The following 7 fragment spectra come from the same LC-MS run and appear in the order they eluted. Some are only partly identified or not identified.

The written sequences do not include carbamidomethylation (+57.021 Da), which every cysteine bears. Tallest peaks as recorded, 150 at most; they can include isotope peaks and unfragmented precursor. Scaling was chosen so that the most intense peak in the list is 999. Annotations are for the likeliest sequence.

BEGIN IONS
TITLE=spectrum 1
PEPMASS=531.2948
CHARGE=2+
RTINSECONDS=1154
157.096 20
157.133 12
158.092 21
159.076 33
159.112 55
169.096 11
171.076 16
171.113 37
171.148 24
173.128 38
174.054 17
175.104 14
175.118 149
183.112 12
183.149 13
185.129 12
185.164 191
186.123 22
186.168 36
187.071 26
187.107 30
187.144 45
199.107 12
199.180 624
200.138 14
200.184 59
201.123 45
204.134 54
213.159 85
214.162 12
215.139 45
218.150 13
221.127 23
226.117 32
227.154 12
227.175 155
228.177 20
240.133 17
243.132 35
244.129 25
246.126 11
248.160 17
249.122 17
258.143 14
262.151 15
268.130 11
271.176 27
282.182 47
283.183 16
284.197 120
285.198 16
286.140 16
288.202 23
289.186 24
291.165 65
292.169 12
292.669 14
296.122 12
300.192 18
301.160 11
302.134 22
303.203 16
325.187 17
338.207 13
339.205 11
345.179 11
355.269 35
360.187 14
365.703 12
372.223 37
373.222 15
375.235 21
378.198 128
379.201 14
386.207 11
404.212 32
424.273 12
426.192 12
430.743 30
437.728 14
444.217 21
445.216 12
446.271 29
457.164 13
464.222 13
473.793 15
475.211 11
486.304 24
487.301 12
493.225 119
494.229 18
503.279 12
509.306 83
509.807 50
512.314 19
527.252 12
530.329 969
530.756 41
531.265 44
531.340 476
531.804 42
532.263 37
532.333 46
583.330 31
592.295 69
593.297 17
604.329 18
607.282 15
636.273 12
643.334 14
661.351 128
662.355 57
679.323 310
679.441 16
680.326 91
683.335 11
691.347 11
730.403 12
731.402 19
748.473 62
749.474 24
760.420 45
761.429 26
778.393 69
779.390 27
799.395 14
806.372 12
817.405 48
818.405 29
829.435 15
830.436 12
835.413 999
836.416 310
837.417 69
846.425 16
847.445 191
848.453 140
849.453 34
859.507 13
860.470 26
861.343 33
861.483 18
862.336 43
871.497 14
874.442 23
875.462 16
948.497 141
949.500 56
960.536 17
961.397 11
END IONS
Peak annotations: y9 = 835.413, a2 = 199.180, y9 isotope = 836.416, y7 = 679.323, b2 = 227.175, y10 = 948.497, y4 = 378.198, b3 = 284.197, y5 = 493.225, y7 isotope = 680.326, y9 2nd isotope = 837.417, y6 = 592.295, y8 = 778.393, y3 = 291.165, a2 isotope = 200.184, y10 isotope = 949.500, y2 = 204.134, y9-H2O = 817.405, internal IG = 171.113, internal GVS-H2O = 226.117, y2-NH3 = 187.107, y9-H2O isotope = 818.405, y8 isotope = 779.390, internal GVS = 244.129, internal SVD = 302.134, y2-H2O = 186.123, internal GV = 157.096, b2 isotope = 228.177, y5 isotope = 494.229, y6 isotope = 593.297, b3 isotope = 285.198, y4 isotope = 379.201, y4-H2O = 360.187, y3 isotope = 292.169, y5-H2O = 475.211
Proposed peptide: IIGVSVDSSGK (99%)
Elemental formula: C45H80N12O17; Order not fixed by the main ion series: G10-K11

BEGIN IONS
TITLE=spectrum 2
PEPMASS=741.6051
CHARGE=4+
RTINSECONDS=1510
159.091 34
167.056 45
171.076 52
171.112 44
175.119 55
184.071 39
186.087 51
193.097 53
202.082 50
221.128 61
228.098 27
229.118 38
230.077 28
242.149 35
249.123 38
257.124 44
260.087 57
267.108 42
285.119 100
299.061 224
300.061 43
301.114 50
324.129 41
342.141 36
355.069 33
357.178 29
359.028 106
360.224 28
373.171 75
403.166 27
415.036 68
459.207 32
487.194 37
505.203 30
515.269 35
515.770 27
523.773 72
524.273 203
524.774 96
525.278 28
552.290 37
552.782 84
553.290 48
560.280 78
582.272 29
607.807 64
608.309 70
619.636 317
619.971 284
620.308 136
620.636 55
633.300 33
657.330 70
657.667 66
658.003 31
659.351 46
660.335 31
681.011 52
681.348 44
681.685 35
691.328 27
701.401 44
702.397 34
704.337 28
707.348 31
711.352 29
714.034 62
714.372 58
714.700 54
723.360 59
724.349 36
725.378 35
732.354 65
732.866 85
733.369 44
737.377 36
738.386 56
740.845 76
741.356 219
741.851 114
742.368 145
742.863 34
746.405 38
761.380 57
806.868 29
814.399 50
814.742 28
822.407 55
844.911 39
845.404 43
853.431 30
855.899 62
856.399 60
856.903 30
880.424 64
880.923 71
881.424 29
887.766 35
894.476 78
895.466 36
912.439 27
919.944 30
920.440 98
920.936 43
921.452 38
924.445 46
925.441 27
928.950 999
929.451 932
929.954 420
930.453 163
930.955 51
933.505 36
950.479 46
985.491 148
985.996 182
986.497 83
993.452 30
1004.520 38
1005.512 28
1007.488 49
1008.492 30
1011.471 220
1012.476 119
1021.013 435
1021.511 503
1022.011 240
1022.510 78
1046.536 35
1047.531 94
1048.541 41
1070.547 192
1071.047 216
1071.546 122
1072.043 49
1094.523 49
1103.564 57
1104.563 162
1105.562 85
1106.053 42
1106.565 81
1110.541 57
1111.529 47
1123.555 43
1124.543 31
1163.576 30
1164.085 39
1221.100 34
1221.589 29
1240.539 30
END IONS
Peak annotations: y17++ = 928.950, y17++ isotope = 929.451, y19++ isotope = 1021.511, y19++ = 1021.013, y17++ 2nd isotope = 929.954, y17+++ = 619.636, y17+++ isotope = 619.971, y19++ 2nd isotope = 1022.011, y20++ isotope = 1071.047, y20++ = 1070.547, y18++ isotope = 985.996, y17++ 3rd isotope = 930.453, y18++ = 985.491, y17+++ 2nd isotope = 620.308, y20++ 2nd isotope = 1071.546, b4-H2O = 285.119, y17-NH3++ = 920.440, y18++ 2nd isotope = 986.497, y19++ 3rd isotope = 1022.510, y16++ isotope = 880.923, y18+++ = 657.330, y18+++ isotope = 657.667, y16++ = 880.424, y20+++ = 714.034, y20+++ isotope = 714.372, y20+++ 2nd isotope = 714.700, y19+++ = 681.011, internal AGG = 186.087, b3 = 202.082, y23+++ = 814.399, y20++ 3rd isotope = 1072.043, internal AV = 171.112, y19+++ isotope = 681.348, y17-NH3++ isotope = 920.936, b3-H2O = 184.071, y22++ isotope = 1164.085, y15++ = 844.911, y6 = 746.405, b5-H2O = 342.141, internal AVA = 242.149, y25+++ = 887.766, y19+++ 2nd isotope = 681.685, y23++ = 1221.100, y18+++ 2nd isotope = 658.003, y22++ = 1163.576, b6-H2O = 505.203, y17-H2O++ = 919.944, internal N[Deamidated]AVA = 357.178, y16++ 2nd isotope = 881.424, y3 = 360.224, y26++++ = 691.328
Proposed peptide: GGSTGYDN[Deamidated]AVALPAGGRGDEEELEKENVK (55%) / GGSTGYDNAVALPAGGRGDEEELEKENVK at M+1 (35%)
The 1 Da shift has two readings: isotope or deamidation.

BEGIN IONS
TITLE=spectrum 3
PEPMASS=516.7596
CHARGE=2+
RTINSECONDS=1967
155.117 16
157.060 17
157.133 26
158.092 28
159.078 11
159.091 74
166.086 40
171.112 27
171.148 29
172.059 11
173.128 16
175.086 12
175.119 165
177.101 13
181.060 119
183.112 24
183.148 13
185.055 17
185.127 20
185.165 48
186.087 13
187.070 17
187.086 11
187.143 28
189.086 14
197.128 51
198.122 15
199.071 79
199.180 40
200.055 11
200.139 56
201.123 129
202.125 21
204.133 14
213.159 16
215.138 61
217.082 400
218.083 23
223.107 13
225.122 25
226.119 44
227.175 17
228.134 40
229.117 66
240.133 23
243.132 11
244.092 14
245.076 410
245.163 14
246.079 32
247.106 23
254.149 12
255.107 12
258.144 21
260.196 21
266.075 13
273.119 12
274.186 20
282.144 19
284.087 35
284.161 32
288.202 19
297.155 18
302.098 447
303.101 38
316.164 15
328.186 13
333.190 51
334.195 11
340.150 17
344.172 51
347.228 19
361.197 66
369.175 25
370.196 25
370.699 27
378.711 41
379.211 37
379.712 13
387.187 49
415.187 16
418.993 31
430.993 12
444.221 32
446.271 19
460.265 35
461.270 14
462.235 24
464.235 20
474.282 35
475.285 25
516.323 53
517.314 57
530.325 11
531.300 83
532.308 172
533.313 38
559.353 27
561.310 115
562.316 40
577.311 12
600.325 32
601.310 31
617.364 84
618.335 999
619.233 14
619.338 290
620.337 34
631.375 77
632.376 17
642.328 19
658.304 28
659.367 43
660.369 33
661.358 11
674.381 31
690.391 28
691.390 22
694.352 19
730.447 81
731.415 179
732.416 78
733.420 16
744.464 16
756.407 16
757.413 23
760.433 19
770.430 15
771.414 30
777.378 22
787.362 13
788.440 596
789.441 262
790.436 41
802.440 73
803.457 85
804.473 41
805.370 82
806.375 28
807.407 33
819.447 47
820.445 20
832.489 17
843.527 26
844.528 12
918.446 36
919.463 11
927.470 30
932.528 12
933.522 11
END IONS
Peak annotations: y5 = 618.335, y7 = 788.440, b3 = 302.098, b2 = 245.076, a2 = 217.082, y5 isotope = 619.338, y7 isotope = 789.441, y6 = 731.415, y1 = 175.119, internal SL = 201.123, y4 = 561.310, y6 isotope = 732.416, immonium W = 159.091, y2 = 361.197, y2-NH3 = 344.172, a4 = 387.187, y4 isotope = 562.316, internal GLG = 228.134, b3 isotope = 303.101, y3 = 474.282, b3-H2O = 284.087, y5 2nd isotope = 620.337, y5-H2O = 600.325, b2 isotope = 246.079, internal GSLW = 444.221, y5-NH3 = 601.310, y7-NH3 = 771.414, y1-NH3 = 158.092, internal GL = 171.112, internal SL-H2O = 183.112, a2 isotope = 218.083, internal LGS-H2O = 240.133, internal SL isotope = 202.125, internal LGS = 258.144, internal EG = 187.070, y6 2nd isotope = 733.420, internal SL-CO = 173.128, b4 = 415.187, y7-H2O = 770.430, internal EG-CO = 159.078
Proposed peptide: DEGLGSLWR (75%)

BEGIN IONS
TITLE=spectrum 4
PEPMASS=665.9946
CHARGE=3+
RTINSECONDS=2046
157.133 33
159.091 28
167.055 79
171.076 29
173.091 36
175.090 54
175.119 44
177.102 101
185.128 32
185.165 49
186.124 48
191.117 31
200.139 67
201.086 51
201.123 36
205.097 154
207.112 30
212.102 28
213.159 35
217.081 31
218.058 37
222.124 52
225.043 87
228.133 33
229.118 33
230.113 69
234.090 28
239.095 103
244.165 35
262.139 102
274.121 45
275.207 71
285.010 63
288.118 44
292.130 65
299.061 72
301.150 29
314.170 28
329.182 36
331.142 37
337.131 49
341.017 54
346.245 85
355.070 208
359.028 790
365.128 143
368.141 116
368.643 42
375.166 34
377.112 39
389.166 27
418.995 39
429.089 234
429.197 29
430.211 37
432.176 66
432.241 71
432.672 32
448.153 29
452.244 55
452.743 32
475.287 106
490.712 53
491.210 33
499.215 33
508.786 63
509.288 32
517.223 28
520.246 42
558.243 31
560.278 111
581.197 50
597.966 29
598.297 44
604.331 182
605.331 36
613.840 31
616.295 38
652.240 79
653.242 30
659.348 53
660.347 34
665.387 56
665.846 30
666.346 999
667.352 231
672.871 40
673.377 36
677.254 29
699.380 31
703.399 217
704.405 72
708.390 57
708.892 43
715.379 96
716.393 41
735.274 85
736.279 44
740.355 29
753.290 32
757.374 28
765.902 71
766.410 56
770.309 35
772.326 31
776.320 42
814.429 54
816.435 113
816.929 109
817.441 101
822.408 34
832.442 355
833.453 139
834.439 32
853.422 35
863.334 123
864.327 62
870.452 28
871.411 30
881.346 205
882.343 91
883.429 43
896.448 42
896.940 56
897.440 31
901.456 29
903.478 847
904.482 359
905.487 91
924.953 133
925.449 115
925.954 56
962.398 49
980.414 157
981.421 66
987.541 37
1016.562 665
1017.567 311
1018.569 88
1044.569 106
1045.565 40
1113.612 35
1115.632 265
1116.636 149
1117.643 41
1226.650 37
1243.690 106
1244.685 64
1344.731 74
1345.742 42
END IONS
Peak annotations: y8 = 903.478, y9 = 1016.562, y8 isotope = 904.482, y7 = 832.442, y9 isotope = 1017.567, y10 = 1115.632, y6 = 703.399, b8 = 881.346, y5 = 604.331, b9 = 980.414, b2 = 205.097, y10 isotope = 1116.636, b3 = 365.128, y17++ = 924.953, b8-H2O = 863.334, y17++ isotope = 925.449, y15++ = 816.435, y4 = 475.287, y11 = 1243.690, a2 = 177.102, b8 isotope = 882.343, y8 2nd isotope = 905.487, y9 2nd isotope = 1018.569, b7-H2O = 735.274, y3 = 346.245, b6 = 652.240, y12 = 1344.731, y6 isotope = 704.405, y14++ = 765.902, y2 = 275.207, internal TQ = 230.113, internal AK = 200.139, b9 isotope = 981.421, y11 isotope = 1244.685, y9++ = 508.786, y13++ = 708.390, y17++ 2nd isotope = 925.954, y14++ isotope = 766.410, y8++ = 452.244, y7-H2O = 814.429, internal AE = 201.086, b5 = 581.197, a3 = 337.131, b9-H2O = 962.398, internal VL-CO = 185.165, y16+++ isotope = 598.297, internal TDA = 288.118, b7-H2O isotope = 736.279, y13++ isotope = 708.892, y12 isotope = 1345.742, y16++ = 896.448, y10 2nd isotope = 1117.643, y12++ = 672.871, internal CTD = 377.112, internal GC = 218.058, internal TQV = 329.182, internal EV-CO = 201.123, y5 isotope = 605.331, y12++ isotope = 673.377, internal AT = 173.091, internal VL = 213.159, internal LA-CO = 157.133, internal EV = 229.118, internal QV = 228.133, internal LA = 185.128, y9++ isotope = 509.288, y8++ isotope = 452.743, b7 = 753.290, y11-NH3++ = 613.840, y13-H2O++ = 699.380, internal TD = 217.081, b6 isotope = 653.242, internal ATQ = 301.150, internal CTDA = 448.153, y16+++ = 597.966, internal AEVE = 429.197, internal TQ-H2O = 212.102, internal LAE = 314.170, internal TDAT = 389.166
Proposed peptide: FGCTDATQVLAEVEEAKK (99%)
Elemental formula: C85H138N22O31S; Cleavage: one end was not made by the enzyme; Order not fixed by the main ion series: none

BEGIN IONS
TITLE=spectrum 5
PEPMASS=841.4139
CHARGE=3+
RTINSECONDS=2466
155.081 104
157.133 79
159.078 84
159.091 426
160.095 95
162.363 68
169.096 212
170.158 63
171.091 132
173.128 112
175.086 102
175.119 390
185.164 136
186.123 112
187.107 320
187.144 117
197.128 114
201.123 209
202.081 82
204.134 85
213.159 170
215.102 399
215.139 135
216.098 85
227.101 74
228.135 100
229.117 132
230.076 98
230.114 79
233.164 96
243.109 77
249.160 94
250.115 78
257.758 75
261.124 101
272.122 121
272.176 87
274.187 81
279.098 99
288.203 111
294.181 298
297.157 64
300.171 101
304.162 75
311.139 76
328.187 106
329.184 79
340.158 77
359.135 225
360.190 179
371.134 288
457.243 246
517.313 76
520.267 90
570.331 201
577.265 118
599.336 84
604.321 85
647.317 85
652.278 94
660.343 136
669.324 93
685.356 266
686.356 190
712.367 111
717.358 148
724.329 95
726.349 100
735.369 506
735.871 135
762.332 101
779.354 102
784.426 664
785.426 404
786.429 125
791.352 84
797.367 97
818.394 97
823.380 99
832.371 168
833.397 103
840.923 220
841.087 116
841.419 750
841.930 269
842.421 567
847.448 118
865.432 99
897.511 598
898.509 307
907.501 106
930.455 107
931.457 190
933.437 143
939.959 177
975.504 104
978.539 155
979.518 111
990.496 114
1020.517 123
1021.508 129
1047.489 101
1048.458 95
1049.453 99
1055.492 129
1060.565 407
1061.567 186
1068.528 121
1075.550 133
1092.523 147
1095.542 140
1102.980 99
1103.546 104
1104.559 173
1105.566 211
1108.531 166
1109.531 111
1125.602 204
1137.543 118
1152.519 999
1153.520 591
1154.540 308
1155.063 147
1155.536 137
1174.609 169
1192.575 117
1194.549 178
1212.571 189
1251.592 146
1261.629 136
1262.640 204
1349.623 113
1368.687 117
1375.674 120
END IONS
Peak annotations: y6 = 784.426, y7 = 897.511, y8 = 1060.565, y6 isotope = 785.426, b2 = 215.102, a2 = 187.107, y20++ = 1154.540, y7 isotope = 898.509, y2 = 294.181, y5 = 685.356, y3 = 457.243, y10 isotope = 1262.640, y4 = 570.331, y5 isotope = 686.356, b9 = 931.457, y8 isotope = 1061.567, internal PYV = 360.190, y9 = 1174.609, b8 = 832.371, y10 = 1261.629, y6 2nd isotope = 786.429, b3 = 272.122, y18++ = 1068.528, y11 = 1375.674, internal IVD = 328.187, internal GN[Deamidated]G = 230.076, b7 = 669.324
Proposed peptide: VDGN[Deamidated]GKPYVTDNSNYIVDLYFK (75%) / VDGNGKPYVTDNSNYIVDLYFK at M+1 (15%)
The 1 Da shift has two readings: isotope or deamidation.

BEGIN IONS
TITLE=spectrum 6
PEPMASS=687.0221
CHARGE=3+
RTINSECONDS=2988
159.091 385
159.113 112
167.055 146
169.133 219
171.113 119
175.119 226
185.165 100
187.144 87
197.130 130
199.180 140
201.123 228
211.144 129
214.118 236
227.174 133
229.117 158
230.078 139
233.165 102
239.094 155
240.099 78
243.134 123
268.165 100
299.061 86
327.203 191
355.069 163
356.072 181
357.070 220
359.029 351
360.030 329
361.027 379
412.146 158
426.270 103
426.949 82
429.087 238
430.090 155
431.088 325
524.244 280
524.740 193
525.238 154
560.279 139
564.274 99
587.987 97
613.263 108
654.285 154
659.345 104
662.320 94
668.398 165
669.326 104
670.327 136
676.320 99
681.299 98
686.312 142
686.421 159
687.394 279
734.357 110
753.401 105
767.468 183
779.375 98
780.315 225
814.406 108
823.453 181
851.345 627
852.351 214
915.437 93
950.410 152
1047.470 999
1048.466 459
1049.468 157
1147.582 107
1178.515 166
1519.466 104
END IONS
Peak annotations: y9 = 1047.470, y7 = 851.345, y9 isotope = 1048.466, y9++ = 524.244, b2 = 214.118, y1 = 175.119, y6 = 780.315, y7 isotope = 852.351, b3 = 327.203, b7 = 767.468, y10 = 1178.515, y9 2nd isotope = 1049.468, y8 = 950.410, b4 = 426.270, internal PVA = 268.165
Proposed peptide: VNLVVELIMPVACEQGMR at M+1 (99%)
Elemental formula: C88H152N24O26S3; Order not fixed by the main ion series: V1-N2, V5-L7, C13-M17

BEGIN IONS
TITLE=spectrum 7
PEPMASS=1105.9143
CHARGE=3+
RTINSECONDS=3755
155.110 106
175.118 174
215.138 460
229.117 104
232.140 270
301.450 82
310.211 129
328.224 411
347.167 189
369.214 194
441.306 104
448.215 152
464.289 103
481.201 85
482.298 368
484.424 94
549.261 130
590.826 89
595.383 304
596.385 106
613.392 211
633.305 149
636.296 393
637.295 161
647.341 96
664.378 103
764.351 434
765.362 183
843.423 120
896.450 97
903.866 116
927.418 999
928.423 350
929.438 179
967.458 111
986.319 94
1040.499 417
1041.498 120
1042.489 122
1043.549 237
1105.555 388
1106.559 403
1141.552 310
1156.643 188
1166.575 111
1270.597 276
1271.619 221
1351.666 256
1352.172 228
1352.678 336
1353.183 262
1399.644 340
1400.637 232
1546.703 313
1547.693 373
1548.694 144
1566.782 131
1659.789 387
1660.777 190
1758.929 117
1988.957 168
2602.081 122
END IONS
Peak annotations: y8 = 927.418, b2 = 215.138, y7 = 764.351, y9 = 1040.499, b3 = 328.224, y6 = 636.296, y14 = 1659.789, y13 isotope = 1547.693, y8 isotope = 928.423, y12 = 1399.644, y25++ 2nd isotope = 1352.678, y13 = 1546.703, y10 = 1141.552, b6-H2O = 595.383, y11 = 1270.597, y2 = 232.140, y25++ 3rd isotope = 1353.183, y25++ = 1351.666, y12 isotope = 1400.637, y25++ isotope = 1352.172, b6 = 613.392, y3 = 347.167, y1 = 175.118, y6 isotope = 637.295, y4 = 448.215, y13 2nd isotope = 1548.694, y5 = 549.261, b3-H2O = 310.211, y9 isotope = 1041.498, b6-H2O isotope = 596.385, b4 = 441.306
Proposed peptide: TLLITAPGLGQYVSGAILFEETLYQSTTDGR at M+1 (99%)
Elemental formula: C149H236N36O49; Order not fixed by the main ion series: T1-L2, T5-A6, P7-I17

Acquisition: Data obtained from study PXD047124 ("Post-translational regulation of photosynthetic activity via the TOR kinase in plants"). Taxon: Nicotiana benthamiana. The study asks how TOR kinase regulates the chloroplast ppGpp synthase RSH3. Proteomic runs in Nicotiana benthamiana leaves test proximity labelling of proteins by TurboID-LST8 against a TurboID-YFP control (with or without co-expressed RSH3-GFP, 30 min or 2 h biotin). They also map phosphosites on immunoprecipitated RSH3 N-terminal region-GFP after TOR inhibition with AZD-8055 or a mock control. The sample: material: leaf; treatment: biotin labelling; time: 2 h; extract: streptavidin enrichment of biotinylated proteins. Protein cleavage by trypsin. Measured on Q Exactive (HCD).